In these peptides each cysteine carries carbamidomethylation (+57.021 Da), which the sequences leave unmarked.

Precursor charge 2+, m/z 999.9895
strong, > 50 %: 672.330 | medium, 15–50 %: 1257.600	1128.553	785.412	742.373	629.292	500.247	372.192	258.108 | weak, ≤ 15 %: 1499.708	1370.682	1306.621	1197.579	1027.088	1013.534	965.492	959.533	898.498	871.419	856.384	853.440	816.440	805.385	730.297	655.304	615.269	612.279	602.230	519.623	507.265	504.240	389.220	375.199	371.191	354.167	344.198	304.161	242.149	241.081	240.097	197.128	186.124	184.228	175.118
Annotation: 175.118 = y(1); 304.161 = y(2); 375.199 = y(3); 504.240 = y(4); 672.330 = y(6); 785.412 = y(7); 898.498 = y(8); 1013.534 = y(9); 507.265 = y(9)^2+; 1128.553 = y(10); 1257.600 = y(11); 1370.682 = y(12); 1499.708 = y(13); 372.192 = b(3); 500.247 = b(4); 629.292 = b(5); 742.373 = b(6); 871.419 = b(7); 655.304 = y(6)-NH3; 805.385 = y(14)-H2O^2+; 344.198 = a(3); 240.097 = int QE-H2O; 242.149 = int IQ; 258.108 = int QE; 371.191 = int IQE; 389.220 = int FIQ
Match: [-17.0265]-QFIQELEDDILPAEAER
Estimated probability: 0.99
Mods: cyclisation to pyroglutamate on the N-terminus; Intensity explained: 87%; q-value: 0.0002; Stretches of unproven order: Q1-I3, P12-A13

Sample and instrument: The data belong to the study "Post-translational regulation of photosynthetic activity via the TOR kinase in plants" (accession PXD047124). Organism of origin: Nicotiana benthamiana. Sample conditions: material: leaf. Proteolytic enzyme: trypsin. For these measurements the instrument was Q Exactive and fragmentation was done by HCD.